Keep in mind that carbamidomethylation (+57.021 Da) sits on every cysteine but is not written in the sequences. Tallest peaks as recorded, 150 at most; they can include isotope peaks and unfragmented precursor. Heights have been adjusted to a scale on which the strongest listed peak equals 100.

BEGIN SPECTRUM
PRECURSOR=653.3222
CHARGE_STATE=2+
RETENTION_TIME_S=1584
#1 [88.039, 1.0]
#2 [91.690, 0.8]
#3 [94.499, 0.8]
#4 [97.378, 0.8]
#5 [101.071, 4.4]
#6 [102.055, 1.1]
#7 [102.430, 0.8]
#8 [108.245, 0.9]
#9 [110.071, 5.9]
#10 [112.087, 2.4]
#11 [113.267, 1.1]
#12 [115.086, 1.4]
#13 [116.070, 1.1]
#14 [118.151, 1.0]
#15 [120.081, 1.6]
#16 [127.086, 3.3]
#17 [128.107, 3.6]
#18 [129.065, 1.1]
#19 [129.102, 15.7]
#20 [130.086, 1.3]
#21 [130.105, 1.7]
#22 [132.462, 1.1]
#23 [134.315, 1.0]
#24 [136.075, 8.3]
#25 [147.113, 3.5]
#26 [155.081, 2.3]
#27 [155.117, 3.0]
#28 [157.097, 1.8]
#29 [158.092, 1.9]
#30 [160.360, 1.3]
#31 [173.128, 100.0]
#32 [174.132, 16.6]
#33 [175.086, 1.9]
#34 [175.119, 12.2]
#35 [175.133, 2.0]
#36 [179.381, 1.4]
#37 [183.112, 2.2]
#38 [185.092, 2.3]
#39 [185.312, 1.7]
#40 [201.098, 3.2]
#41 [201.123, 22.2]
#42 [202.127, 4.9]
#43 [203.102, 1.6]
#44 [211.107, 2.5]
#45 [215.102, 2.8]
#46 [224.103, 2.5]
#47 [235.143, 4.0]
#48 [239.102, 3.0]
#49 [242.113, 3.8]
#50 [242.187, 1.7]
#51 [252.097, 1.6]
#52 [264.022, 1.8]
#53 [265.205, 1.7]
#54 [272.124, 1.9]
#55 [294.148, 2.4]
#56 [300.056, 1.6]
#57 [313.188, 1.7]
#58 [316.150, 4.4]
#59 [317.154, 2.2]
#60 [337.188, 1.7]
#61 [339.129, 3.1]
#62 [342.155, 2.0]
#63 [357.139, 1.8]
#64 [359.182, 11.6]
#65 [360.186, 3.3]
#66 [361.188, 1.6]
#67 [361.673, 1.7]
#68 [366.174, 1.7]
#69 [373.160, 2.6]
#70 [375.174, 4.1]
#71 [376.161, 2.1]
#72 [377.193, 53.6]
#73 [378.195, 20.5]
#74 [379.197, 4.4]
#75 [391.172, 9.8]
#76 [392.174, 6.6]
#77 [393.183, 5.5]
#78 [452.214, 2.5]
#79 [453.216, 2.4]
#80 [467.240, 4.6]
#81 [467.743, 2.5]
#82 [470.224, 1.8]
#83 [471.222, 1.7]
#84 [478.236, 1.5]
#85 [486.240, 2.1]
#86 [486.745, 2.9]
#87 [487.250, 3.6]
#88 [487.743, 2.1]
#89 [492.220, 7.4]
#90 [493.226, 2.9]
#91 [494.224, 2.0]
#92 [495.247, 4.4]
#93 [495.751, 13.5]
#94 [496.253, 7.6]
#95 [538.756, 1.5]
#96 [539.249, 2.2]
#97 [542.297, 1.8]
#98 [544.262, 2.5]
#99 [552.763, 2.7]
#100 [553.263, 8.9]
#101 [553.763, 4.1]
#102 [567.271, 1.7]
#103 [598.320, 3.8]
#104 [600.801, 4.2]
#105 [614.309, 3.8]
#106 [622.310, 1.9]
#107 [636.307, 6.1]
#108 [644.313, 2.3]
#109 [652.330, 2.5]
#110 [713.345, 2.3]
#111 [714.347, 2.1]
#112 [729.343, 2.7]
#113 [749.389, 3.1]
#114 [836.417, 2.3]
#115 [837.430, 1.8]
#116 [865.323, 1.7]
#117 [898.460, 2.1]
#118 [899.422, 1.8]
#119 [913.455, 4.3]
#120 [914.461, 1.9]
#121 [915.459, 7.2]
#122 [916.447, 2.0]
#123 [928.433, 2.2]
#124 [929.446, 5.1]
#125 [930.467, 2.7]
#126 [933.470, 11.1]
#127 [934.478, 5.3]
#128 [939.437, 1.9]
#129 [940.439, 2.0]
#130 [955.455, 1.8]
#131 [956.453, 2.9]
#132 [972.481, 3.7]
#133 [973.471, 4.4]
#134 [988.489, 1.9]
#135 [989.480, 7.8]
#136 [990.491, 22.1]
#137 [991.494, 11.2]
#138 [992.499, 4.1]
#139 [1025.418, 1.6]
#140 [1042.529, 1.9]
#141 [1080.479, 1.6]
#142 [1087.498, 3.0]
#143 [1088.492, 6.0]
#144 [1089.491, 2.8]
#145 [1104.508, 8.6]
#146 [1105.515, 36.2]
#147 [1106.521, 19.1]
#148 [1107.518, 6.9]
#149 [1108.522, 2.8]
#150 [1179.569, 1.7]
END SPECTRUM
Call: TVDGPSLKDW(+31.99)R (confidence 0.90)
Modifications: dioxidation on W10 | Elemental formula: C56H88N16O20 | Calculated mass: 1304.6361 Da | Cleavages seen: 8 of 10 | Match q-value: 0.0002 | Neutral mass: 1304.630 Da | Order not fixed by the main ion series: T1-V2, K8-D9
Fragment matches:
- 88.039: imm D
- 112.087: imm R-NH3
- 127.086: int(GP-CO)
- 155.081: int(GP)
- 157.097: int(PS-CO)
- 158.092: y1-NH3
- 173.128: a2
- 174.132: a2 iso1
- 175.119: y1
- 175.133: a2 iso2
- 183.112: b2-H2O
- 185.092: int(PS)
- 201.123: b2
- 202.127: b2 iso1
- 215.102: int(VD)
- 224.103: int(GPS-H2O)
- 242.113: int(GPS)
- 272.124: int(VDG)
- 316.150: b3
- 317.154: b3 iso1
- 357.139: int(DGPS)
- 375.174: y2-H2O
- 376.161: y2-NH3
- 393.183: y2
- 452.214: b5-H2O
- 467.240: y7++
- 467.743: y7++ iso1
- 470.224: b5
- 486.745: y8-H2O++
- 487.250: y8-H2O++ iso1
- 495.751: y8++
- 496.253: y8++ iso1
- 539.249: b6-H2O
- 544.262: y9-H2O++
- 553.263: y9++
- 553.763: y9++ iso1
- 636.307: y4
- 644.313: precursor-H2O++
- 749.389: y5
- 836.417: y6
- 913.455: b9
- 914.461: b9 iso1
- 915.459: y7-H2O
- 916.447: y7-NH3
- 933.470: y7
- 934.478: y7 iso1
- 972.481: y8-H2O
- 973.471: y8-NH3
- 990.491: y8
- 991.494: y8 iso1
- 992.499: y8 iso2
- 1087.498: y9-H2O
- 1088.492: y9-NH3
- 1089.491: y9-NH3 iso1
- 1105.515: y9
- 1106.521: y9 iso1
- 1107.518: y9 iso2
- 1108.522: y9 iso3

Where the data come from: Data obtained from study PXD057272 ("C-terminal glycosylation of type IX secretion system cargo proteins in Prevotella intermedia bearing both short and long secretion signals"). The sample derives from Prevotella intermedia ATCC 25611 = DSM 20706. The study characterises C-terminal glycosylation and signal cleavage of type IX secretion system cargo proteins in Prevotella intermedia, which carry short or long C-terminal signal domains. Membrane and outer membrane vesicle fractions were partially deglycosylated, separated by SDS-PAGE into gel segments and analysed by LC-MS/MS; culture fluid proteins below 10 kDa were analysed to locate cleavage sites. The sample: strain: ATCC 25611; medium: brain-heart infusion and tryptic soy broth with hemin, vitamin K and cysteine; time: 24 h growth. Proteolytic enzyme: trypsin. Analysis was carried out on Orbitrap Fusion Lumos.